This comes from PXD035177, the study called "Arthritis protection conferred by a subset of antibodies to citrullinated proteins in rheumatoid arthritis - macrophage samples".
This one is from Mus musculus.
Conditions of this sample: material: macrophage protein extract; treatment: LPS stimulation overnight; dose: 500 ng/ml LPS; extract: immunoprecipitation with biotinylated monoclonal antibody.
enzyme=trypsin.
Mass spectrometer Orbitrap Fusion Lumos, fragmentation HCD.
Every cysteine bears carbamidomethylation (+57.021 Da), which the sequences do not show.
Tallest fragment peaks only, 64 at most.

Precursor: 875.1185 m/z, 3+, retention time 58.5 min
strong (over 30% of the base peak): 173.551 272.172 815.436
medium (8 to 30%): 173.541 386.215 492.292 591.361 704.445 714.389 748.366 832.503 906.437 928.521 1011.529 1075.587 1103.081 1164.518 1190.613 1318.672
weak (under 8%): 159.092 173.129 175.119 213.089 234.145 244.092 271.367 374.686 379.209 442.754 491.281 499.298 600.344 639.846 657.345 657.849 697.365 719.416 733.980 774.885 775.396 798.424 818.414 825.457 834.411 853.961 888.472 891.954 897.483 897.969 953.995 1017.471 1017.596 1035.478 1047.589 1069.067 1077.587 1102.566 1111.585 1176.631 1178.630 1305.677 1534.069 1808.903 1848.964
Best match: GAHLLVIQSQEEQDFITNTLNPR
Reliability: 99%
Monoisotopic mass: 2622.3402 Da | Mass error: -2.5 ppm | Matched intensity: 47% | Bond coverage: 18 of 22 | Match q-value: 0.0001 | Observed mass: 2622.334 Da | Residues the ladder does not order: G1-L4, S9-Q10
Matched peaks: 175.119 -> y1, 244.092 -> internal-QD, 272.172 -> y2, 379.209 -> b4, 386.215 -> y3, 492.292 -> b5, 499.298 -> y4, 591.361 -> b6, 600.344 -> y5, 697.365 -> y6-NH3, 704.445 -> b7, 714.389 -> y6, 774.885 -> b14++, 815.436 -> y7, 832.503 -> b8, 928.521 -> y8, 1047.589 -> b10, 1075.587 -> y9, 1176.631 -> b11, 1190.613 -> y10, 1305.677 -> b12, 1318.672 -> y11, 1808.903 -> b16